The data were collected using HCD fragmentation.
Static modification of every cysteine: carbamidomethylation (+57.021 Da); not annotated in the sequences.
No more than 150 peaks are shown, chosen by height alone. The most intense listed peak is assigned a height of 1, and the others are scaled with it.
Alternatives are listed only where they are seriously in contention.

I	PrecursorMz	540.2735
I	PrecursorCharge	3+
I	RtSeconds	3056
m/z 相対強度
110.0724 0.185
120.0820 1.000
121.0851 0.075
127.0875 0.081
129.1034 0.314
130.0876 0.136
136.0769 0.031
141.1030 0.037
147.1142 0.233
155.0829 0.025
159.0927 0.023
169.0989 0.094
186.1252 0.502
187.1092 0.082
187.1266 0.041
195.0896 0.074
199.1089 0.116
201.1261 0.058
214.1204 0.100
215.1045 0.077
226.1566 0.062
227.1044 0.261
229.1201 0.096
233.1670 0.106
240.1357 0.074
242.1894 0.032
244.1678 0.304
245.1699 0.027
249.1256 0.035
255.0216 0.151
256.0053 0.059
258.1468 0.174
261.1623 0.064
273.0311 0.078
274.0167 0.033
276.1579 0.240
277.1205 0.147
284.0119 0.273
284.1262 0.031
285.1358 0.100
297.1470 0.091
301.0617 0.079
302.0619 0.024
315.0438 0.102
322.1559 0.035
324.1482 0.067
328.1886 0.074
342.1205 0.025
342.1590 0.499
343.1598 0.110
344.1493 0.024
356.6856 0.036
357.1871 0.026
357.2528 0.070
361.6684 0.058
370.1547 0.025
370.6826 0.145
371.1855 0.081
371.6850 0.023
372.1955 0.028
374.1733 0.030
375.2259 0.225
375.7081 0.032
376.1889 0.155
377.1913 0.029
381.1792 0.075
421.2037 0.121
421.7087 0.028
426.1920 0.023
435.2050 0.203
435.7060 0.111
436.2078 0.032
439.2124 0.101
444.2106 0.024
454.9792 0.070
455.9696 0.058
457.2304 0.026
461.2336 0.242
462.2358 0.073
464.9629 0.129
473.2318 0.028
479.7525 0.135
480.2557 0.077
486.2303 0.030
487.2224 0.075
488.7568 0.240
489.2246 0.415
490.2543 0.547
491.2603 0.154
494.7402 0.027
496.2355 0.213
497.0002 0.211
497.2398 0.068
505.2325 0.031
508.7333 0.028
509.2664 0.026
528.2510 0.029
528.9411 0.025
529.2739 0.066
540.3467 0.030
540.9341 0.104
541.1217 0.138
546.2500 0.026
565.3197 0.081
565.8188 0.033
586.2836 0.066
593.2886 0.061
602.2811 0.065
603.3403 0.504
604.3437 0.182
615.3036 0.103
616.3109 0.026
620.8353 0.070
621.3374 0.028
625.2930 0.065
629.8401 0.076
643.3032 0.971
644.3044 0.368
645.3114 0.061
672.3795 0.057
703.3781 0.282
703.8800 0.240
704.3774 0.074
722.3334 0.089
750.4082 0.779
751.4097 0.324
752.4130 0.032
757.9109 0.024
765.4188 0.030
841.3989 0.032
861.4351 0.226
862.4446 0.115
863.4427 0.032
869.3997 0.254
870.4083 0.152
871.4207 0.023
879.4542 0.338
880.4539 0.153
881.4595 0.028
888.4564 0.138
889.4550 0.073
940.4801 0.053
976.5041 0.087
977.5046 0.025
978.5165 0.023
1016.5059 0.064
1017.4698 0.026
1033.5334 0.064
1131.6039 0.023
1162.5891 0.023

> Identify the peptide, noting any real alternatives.
FGHFPGPEFLDVEK
Probability: 99%
Lower-ranked matches: -

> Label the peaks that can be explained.
imm. H 110.0724
imm. F 120.0820
imm. F M+1 121.0851
PG-CO internal 127.0875
y1-H2O 129.1034
y1-NH3 130.0876
y1 147.1142
PG internal 155.0829
DV-CO internal 187.1092
GH internal 195.0896
PE-CO internal 199.1089
LD-CO internal 201.1261
DV internal 215.1045
PE internal 227.1044
LD internal 229.1201
FL-CO internal 233.1670
EF-CO internal 249.1256
y2-H2O 258.1468
FL internal 261.1623
y2 276.1579
EF internal 277.1205
GPE internal 284.1262
HF internal 285.1358
b6++ 322.1559
b3-H2O 324.1482
LDV internal 328.1886
b3 342.1590
b3 M+1 343.1598
DVE internal 344.1493
b7++ 370.6826
b7++ M+1 371.1855
b7++ M+2 371.6850
PEF internal 374.1733
y3 375.2259
y6++ 375.7081
FLD internal 376.1889
FLD internal M+1 377.1913
PGPE internal 381.1792
b8++ 435.2050
b8++ M+1 435.7060
b8++ M+2 436.2078
GHFP internal 439.2124
LDVE internal 457.2304
a4 461.2336
a4 M+1 462.2358
y4-NH3 473.2318
y8-H2O++ 479.7525
y8-H2O++ M+1 480.2557
y8++ 488.7568
b4 489.2246
y4 490.2543
y4 M+1 491.2603
EFLD internal 505.2325
PGPEF internal 528.2510
b5 586.2836
y5 603.3403
y5 M+1 604.3437
b6-H2O 625.2930
b6 643.3032
b6 M+1 644.3044
b6 M+2 645.3114
y6 750.4082
y6 M+1 751.4097
y6 M+2 752.4130
y7-H2O 861.4351
y7-H2O M+1 862.4446
y7-H2O M+2 863.4427
b8 869.3997
b8 M+1 870.4083
y7 879.4542
y7 M+1 880.4539
y7 M+2 881.4595
y8 976.5041
y8 M+1 977.5046
y8 M+2 978.5165
y9-NH3 1016.5059
y9 1033.5334

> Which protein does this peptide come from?
Rho GTPase-activating protein 12 (ARHGAP12, Q8IWW6), residues 177 to 190.

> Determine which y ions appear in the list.
y1, y2, y3, y4, y5, y6, y7, y8 and y9.